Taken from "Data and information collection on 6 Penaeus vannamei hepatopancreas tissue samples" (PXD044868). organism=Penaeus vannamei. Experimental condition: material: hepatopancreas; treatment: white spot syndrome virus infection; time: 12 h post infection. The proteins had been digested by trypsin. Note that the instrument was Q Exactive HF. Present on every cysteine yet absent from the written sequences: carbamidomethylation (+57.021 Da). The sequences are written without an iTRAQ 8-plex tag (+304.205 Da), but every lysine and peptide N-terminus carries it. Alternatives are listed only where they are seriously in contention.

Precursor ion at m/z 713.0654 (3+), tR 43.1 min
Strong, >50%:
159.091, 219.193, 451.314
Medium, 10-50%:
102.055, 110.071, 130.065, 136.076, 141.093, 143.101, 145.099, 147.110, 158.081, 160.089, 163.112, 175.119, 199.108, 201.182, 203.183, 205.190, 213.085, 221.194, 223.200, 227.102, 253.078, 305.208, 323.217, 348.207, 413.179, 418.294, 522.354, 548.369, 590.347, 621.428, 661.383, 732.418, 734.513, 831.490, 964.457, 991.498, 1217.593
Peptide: GIDAGSGEPEWIVAK - 0.98
Theoretical neutral mass: 2136.1676 Da | Bonds covered: 8 of 14 | Species: Penaeus vannamei | Measured neutral mass: 2136.174 Da | Order taken from the database: G1-D3, G5-E8, P9-E10
Fragment matches:
y1	451.314
y2	522.354
y3	621.428
y4	734.513
b3	590.347
b4	661.383
b8	991.498
b10	1217.593
int. PEW	413.179
immonium E	102.055
immonium W	159.091